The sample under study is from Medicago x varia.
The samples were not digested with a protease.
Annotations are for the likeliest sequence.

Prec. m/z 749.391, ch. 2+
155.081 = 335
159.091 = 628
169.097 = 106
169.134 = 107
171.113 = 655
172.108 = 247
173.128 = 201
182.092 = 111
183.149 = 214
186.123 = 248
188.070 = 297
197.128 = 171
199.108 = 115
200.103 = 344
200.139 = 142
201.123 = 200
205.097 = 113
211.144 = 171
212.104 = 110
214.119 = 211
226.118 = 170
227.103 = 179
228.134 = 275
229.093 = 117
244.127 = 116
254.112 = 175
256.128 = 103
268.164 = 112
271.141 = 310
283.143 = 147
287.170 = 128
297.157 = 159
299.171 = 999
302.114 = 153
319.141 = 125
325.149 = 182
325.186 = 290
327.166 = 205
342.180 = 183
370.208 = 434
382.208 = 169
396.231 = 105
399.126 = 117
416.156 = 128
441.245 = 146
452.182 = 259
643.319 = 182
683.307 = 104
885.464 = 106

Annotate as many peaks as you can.
- 159.091: Imm-W
- 171.113: b_2
- 205.097: y_1
- 214.119: internal-AAA
- 226.118: internal-AAT-H2O
- 244.127: internal-AAT
- 268.164: internal-GPL
- 271.141: internal-QAA
- 287.170: internal-TGK
- 299.171: b_3
- 302.114: y_2-NH3
- 319.141: y_2
- 325.186: internal-PLN
- 370.208: b_4
- 382.208: internal-GPLN
- 416.156: y_3-NH3
- 441.245: b_5
- 643.319: y_5
- 885.464: y_8

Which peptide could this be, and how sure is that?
{"AVQAAATGKGPLNNW": 0.99}

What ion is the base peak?
The peak at m/z 299.171 comes from b_3, that is, the first 3 residues (AVQ), charge 1+.

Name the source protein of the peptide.
Chlorophyll a-b binding protein, chloroplastic (MtrunA17_Chr4g0006181, A0A396I1S0, Medicago truncatula), residues 314 to 328; number of other genes with the same peptide: 1.